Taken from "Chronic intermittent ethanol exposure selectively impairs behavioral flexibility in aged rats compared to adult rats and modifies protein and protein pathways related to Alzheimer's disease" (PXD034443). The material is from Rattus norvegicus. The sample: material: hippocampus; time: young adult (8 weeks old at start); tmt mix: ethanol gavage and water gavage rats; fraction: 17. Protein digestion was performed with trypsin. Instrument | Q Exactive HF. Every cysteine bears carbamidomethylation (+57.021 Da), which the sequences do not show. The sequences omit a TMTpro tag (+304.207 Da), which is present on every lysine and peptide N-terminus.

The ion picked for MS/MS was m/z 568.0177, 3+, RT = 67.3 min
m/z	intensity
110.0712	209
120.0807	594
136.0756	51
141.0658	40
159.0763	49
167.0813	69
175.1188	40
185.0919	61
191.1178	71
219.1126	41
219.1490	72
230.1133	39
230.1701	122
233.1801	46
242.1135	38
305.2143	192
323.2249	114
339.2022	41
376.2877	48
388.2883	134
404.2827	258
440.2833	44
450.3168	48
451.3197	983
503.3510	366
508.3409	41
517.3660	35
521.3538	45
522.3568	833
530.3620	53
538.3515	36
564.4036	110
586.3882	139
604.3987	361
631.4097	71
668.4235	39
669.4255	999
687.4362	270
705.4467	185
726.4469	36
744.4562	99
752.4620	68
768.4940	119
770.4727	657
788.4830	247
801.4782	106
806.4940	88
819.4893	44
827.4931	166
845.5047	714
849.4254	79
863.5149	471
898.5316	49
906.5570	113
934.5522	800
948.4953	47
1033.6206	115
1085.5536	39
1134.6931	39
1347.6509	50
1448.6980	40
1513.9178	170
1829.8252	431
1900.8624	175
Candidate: VVTTTGAVFAK
Posterior probability: 0.99
Mods: only the fixed ones
Molecular formula: C66[13C]14H134N14[15N]4O21
Bond coverage: 10 of 10
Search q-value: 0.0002
Taxon: Rattus norvegicus
Residues the ladder does not order: none
Ions assigned: 120.0807 = immonium F, 141.0658 = internal-TG-H2O, 159.0763 = internal-TG, 191.1178 = internal-FA-CO, 219.1126 = internal-FA, 230.1133 = internal-TGA, 305.2143 = tag ion, 376.2877 = a1, 404.2827 = b1, 451.3197 = y1, 503.3510 = b2, 522.3568 = y2, 586.3882 = b3-H2O, 604.3987 = b3, 669.4255 = y3, 687.4362 = b4-H2O, 705.4467 = b4, 768.4940 = y4, 788.4830 = b5-H2O, 806.4940 = b5, 845.5047 = b6-H2O, 863.5149 = b6, 906.5570 = a7, 934.5522 = b7, 1033.6206 = b8